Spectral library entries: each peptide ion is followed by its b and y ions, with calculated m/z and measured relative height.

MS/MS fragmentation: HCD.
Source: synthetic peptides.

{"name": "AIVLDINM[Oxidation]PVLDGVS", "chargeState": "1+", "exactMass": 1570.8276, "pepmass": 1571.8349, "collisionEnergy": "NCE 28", "ions": [[185.1284, 3, "b(2)"], [284.1969, 14, "b(3)"], [397.2809, 7, "b(4)"], [490.2508, 3, "y(5)"], [512.3079, 36, "b(5)"], [625.3920, 22, "b(6)"], [686.3719, 85, "y(7)"], [739.4349, 29, "b(7)"], [833.4073, 20, "y(8)"], [886.4703, 100, "b(8)"], [947.4503, 12, "y(9)"], [983.5230, 7, "b(9)"], [1060.5343, 3, "y(10)"], [1082.5914, 25, "b(10)"], [1195.6755, 10, "b(11)"], [1310.7024, 8, "b(12)"], [1367.7239, 5, "b(13)"], [1466.7924, 6, "b(14)"]]}

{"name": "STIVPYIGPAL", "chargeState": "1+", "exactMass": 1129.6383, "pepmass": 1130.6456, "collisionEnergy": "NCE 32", "ions": [[189.0870, 3, "b(2)"], [300.1918, 36, "y(3)"], [302.1711, 33, "b(3)"], [357.2133, 37, "y(4)"], [401.2395, 20, "b(4)"], [470.2973, 28, "y(5)"], [498.2922, 4, "b(5)"], [633.3607, 5, "y(6)"], [661.3555, 12, "b(6)"], [730.4134, 100, "y(7)"], [774.4396, 6, "b(7)"], [829.4818, 7, "y(8)"]]}

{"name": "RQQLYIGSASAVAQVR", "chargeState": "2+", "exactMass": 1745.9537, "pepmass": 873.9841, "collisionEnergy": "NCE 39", "ions": [[175.1190, 100, "y(1)"], [274.1874, 12, "y(2)"], [285.1670, 15, "b(2)"], [413.2256, 10, "b(3)"], [473.2831, 10, "y(4)"], [473.7589, 16, "b(8)^2"], [509.2774, 19, "b(9)^2"], [526.3096, 12, "b(4)"], [552.7935, 9, "b(10)^2"], [689.3729, 30, "b(5)"], [730.4206, 8, "y(7)"], [801.4577, 9, "y(8)"], [802.4570, 31, "b(6)"], [859.4785, 14, "b(7)"], [888.4897, 10, "y(9)"], [945.5112, 61, "y(10)"], [946.5105, 17, "b(8)"], [1017.5476, 11, "b(9)"], [1058.5953, 32, "y(11)"], [1104.5796, 12, "b(10)"], [1175.6167, 46, "b(11)"], [1221.6586, 38, "y(12)"], [1274.6852, 18, "b(12)"], [1334.7427, 23, "y(13)"], [1345.7223, 21, "b(13)"], [1462.8013, 22, "y(14)"], [1473.7809, 9, "b(14)"], [1590.8599, 24, "y(15)"]]}

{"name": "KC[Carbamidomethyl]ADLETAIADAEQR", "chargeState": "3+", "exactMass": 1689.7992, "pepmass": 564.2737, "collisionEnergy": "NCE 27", "ions": [[175.1190, 3, "y(1)"], [303.1775, 8, "y(2)"], [345.1643, 4, "y(6)^2"], [359.1654, 1, "b(6)^2"], [401.7063, 7, "y(7)^2"], [409.6893, 8, "b(7)^2"], [432.2201, 9, "y(3)"], [445.2078, 9, "b(8)^2"], [475.1969, 3, "b(4)"], [487.7487, 2, "y(9)^2"], [501.7499, 5, "b(9)^2"], [503.2572, 22, "y(4)"], [588.2810, 7, "b(5)"], [618.2842, 60, "y(5)"], [689.3213, 100, "y(6)"], [717.3236, 15, "b(6)"], [802.4053, 34, "y(7)"], [818.3713, 15, "b(7)"], [873.4424, 7, "y(8)"], [889.4084, 64, "b(8)"], [974.4902, 4, "y(9)"], [1002.4924, 8, "b(9)"]]}

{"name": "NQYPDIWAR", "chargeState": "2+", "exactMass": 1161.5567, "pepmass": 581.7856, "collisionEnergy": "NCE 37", "ions": [[175.1190, 18, "y(1)"], [243.1088, 42, "b(2)"], [246.1561, 6, "y(2)"], [379.2032, 6, "y(6)^2"], [406.1721, 9, "b(3)"], [432.2354, 12, "y(3)"], [545.3195, 62, "y(4)"], [660.3464, 15, "y(5)"], [757.3992, 100, "y(6)"], [920.4625, 34, "y(7)"]]}

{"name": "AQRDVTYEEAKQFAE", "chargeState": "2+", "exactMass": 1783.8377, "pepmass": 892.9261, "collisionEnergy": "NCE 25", "ions": [[148.0604, 5, "y(1)"], [200.1030, 2, "b(2)"], [219.0975, 5, "y(2)"], [356.2041, 3, "b(3)"], [366.1660, 5, "y(3)"], [471.2310, 9, "b(4)"], [482.2302, 2, "b(8)^2"], [494.2245, 26, "y(4)"], [546.7515, 4, "b(9)^2"], [570.2994, 16, "b(5)"], [622.3195, 20, "y(5)"], [646.3175, 11, "b(11)^2"], [671.3471, 15, "b(6)"], [693.3566, 16, "y(6)"], [710.3468, 100, "b(12)^2"], [783.8810, 92, "b(13)^2"], [793.3783, 5, "y(13)^2"], [819.3995, 82, "b(14)^2"], [822.3992, 9, "y(7)"], [834.4105, 22, "b(7)"], [857.4076, 2, "y(14)^2"], [951.4418, 6, "y(8)"], [963.4531, 29, "b(8)"], [1092.4956, 35, "b(9)"], [1114.5051, 4, "y(9)"], [1163.5327, 54, "b(10)"], [1215.5529, 5, "y(10)"], [1291.6277, 48, "b(11)"], [1314.6212, 2, "y(11)"], [1419.6863, 6, "b(12)"]]}

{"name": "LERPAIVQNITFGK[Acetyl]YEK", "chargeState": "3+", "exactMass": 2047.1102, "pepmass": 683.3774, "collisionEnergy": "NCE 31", "ions": [[147.1128, 10, "y(1)"], [340.7081, 4, "b(6)^2"], [390.2423, 12, "b(7)^2"], [399.2350, 4, "b(3)"], [439.2187, 14, "y(3)"], [454.2716, 17, "b(8)^2"], [511.2931, 14, "b(9)^2"], [567.3250, 12, "b(5)"], [567.8351, 5, "b(10)^2"], [609.3243, 5, "y(4)"], [666.3457, 31, "y(5)"], [680.4090, 53, "b(6)"], [779.4774, 47, "b(7)"], [813.4141, 40, "y(6)"], [907.5359, 29, "b(8)"], [914.4618, 100, "y(7)"], [1021.5789, 43, "b(9)"], [1027.5459, 13, "y(8)"], [1141.5887, 20, "y(9)"], [1269.6473, 4, "y(10)"]]}

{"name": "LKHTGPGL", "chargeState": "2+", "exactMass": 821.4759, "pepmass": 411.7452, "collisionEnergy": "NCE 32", "ions": [[132.1019, 62, "y(1)"], [189.1234, 16, "y(2)"], [242.1863, 25, "b(2)"], [269.1608, 8, "b(5)^2"], [286.1761, 100, "y(3)"], [317.6872, 13, "b(6)^2"], [343.1976, 42, "y(4)"], [346.1979, 32, "b(7)^2"], [355.2032, 47, "y(7)^2"], [379.2452, 15, "b(3)"], [444.2453, 24, "y(5)"], [480.2929, 15, "b(4)"], [537.3143, 39, "b(5)"], [581.3042, 60, "y(6)"], [634.3671, 5, "b(6)"], [691.3886, 46, "b(7)"], [709.3992, 83, "y(7)"]]}

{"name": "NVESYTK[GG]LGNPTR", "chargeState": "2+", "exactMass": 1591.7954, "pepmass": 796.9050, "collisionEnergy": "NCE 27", "ions": [[175.1190, 9, "y(1)"], [214.1186, 69, "b(2)"], [343.1612, 37, "b(3)"], [373.2194, 71, "y(3)"], [430.1932, 18, "b(4)"], [487.2623, 25, "y(4)"], [544.2838, 92, "y(5)"], [625.8280, 12, "y(10)^2"], [657.3679, 57, "y(6)"], [690.3493, 38, "y(11)^2"], [694.3043, 11, "b(6)"], [739.8835, 46, "y(12)^2"], [899.5057, 46, "y(7)"], [936.4421, 10, "b(7)"], [1000.5534, 83, "y(8)"], [1049.5262, 17, "b(8)"], [1106.5476, 7, "b(9)"], [1163.6167, 46, "y(9)"], [1220.5906, 12, "b(10)"], [1250.6488, 100, "y(10)"], [1379.6914, 77, "y(11)"]]}

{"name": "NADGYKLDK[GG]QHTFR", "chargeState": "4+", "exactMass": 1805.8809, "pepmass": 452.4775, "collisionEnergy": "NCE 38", "ions": [[175.1190, 63, "y(1)"], [280.6506, 14, "y(4)^2"], [322.1874, 39, "y(2)"], [423.2350, 83, "y(3)"], [429.5703, 7, "y(9)^3"], [465.7488, 26, "y(6)^2"], [502.9319, 13, "y(11)^3"], [523.2623, 52, "y(7)^2"], [541.2742, 5, "y(12)^3"], [560.2939, 100, "y(4)"], [579.8044, 59, "y(8)^2"], [643.8518, 20, "y(9)^2"], [688.3525, 60, "y(5)"], [930.4904, 23, "y(6)"], [1045.5173, 36, "y(7)"], [1158.6014, 12, "y(8)"]]}

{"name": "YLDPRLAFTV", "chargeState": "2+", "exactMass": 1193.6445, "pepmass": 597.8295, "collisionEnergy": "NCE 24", "ions": [[118.0863, 12, "y(1)"], [219.1339, 46, "y(2)"], [277.1547, 50, "b(2)"], [366.2024, 7, "y(3)"], [392.1816, 38, "b(3)"], [402.2423, 2, "y(7)^2"], [415.2320, 2, "b(7)^2"], [488.7662, 8, "b(8)^2"], [516.2979, 4, "y(9)^2"], [539.2900, 37, "b(9)^2"], [645.3355, 2, "b(5)"], [706.4246, 1, "y(6)"], [758.4196, 4, "b(6)"], [803.4774, 100, "y(7)"], [829.4567, 20, "b(7)"], [918.5043, 84, "y(8)"], [976.5251, 56, "b(8)"], [1031.5884, 9, "y(9)"], [1077.5728, 22, "b(9)"]]}

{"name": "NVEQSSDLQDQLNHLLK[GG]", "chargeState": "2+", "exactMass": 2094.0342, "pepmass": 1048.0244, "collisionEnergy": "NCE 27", "ions": [[214.1186, 37, "b(2)"], [261.1557, 100, "y(1)"], [343.1612, 27, "b(3)"], [374.2398, 39, "y(2)"], [558.2518, 20, "b(5)"], [624.3828, 20, "y(4)"], [760.3108, 28, "b(7)"], [851.5098, 22, "y(6)"], [876.9474, 24, "y(14)^2"], [941.4687, 79, "y(15)^2"], [979.5684, 20, "y(7)"], [1094.5953, 41, "y(8)"], [1222.6538, 38, "y(9)"], [1335.7379, 31, "y(10)"], [1450.7649, 19, "y(11)"], [1537.7969, 37, "y(12)"], [1624.8290, 40, "y(13)"]]}

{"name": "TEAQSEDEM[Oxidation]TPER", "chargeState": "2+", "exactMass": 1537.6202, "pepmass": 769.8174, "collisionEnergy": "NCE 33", "ions": [[175.1190, 14, "y(1)"], [231.0975, 97, "b(2)"], [302.1347, 35, "b(3)"], [304.1616, 3, "y(2)"], [401.2143, 70, "y(3)"], [430.1932, 10, "b(4)"], [502.2620, 25, "y(4)"], [517.2253, 4, "b(5)"], [555.2244, 2, "y(9)^2"], [619.2537, 3, "y(10)^2"], [646.2679, 9, "b(6)"], [649.2974, 18, "y(5)"], [654.7723, 4, "y(11)^2"], [761.2948, 5, "b(7)"], [778.3400, 22, "y(6)"], [893.3669, 38, "y(7)"], [1022.4095, 32, "y(8)"], [1109.4415, 100, "y(9)"], [1237.5001, 14, "y(10)"], [1308.5372, 25, "y(11)"]]}

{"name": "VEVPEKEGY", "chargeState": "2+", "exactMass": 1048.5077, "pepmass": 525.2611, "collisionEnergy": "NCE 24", "ions": [[182.0812, 4, "y(1)"], [229.1183, 83, "b(2)"], [328.1867, 28, "b(3)"], [361.6714, 11, "y(6)^2"], [411.2056, 21, "y(7)^2"], [496.2402, 2, "y(4)"], [625.2828, 2, "y(5)"], [722.3356, 100, "y(6)"], [821.4039, 42, "y(7)"], [950.4465, 3, "y(8)"]]}